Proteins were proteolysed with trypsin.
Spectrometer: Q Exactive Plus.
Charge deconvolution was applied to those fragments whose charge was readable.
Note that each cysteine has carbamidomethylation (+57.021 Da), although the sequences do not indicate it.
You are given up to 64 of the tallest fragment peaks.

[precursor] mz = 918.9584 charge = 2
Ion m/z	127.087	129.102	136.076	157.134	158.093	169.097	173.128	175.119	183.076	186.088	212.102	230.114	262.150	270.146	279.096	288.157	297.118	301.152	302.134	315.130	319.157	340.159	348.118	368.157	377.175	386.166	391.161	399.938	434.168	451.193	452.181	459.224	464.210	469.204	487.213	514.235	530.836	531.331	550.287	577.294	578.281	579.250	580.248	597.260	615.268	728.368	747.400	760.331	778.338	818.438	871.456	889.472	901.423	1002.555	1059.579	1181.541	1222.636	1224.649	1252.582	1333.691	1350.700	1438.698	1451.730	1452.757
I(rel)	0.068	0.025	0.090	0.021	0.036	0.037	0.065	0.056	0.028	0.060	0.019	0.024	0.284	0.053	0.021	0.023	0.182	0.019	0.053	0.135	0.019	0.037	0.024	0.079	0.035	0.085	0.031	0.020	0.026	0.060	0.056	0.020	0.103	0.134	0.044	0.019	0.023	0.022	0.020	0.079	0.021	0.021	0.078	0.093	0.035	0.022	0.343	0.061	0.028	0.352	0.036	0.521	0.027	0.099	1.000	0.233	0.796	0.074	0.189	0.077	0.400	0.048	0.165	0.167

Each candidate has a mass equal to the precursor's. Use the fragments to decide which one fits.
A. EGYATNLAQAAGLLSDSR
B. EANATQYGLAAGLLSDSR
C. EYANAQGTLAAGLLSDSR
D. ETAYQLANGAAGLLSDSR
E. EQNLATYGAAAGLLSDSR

B: EANATQYGLAAGLLSDSR. How many b and y ions does each candidate match? 8 for A, 18 for B, 9 for C, 9 for D and 8 for E.

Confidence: 99%
Labelled peaks:
immonium Y	136.076
y1-NH3	158.093
y1	175.119
b2-H2O	183.076
AN internal	186.088
TQ-H2O internal	212.102
TQ internal	230.114
y2	262.150
b3-H2O	297.118
ATQ internal	301.152
b3	315.130
b4-H2O	368.157
y3	377.175
b4	386.166
y4	464.210
b5-H2O	469.204
b5	487.213
y5	577.294
b6-H2O	597.260
b6	615.268
y7	747.400
b7-H2O	760.331
b7	778.338
y8	818.438
y9-H2O	871.456
y9	889.472
y10	1002.555
y11	1059.579
y12	1222.636
y13	1350.700
y14	1451.730